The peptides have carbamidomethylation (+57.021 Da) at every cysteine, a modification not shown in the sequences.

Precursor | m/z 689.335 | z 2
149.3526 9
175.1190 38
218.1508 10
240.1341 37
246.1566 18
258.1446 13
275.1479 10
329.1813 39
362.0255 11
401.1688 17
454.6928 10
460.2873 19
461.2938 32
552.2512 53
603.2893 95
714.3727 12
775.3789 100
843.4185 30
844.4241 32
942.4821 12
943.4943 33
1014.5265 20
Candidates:
1) RYPADPMTAEAR (90%)
Modifications: none
Theoretical neutral mass: 1376.6507 Da
Bonds covered: 3 of 11
Protein: Cell division coordinator CpoB (cpoB, Q57BI7)
Location: 393-404
Residues the ladder does not order: R1-D5, P6-E10
Explained peaks: {"y1": 175.1190, "y2": 246.1566, "b5": 603.2893, "y7": 775.3789}

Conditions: The biological material was derived from Brucella abortus. Recorded for this sample: strain: 104-M; material: cells. Protease used: trypsin. The mass spectrometer was Q Exactive.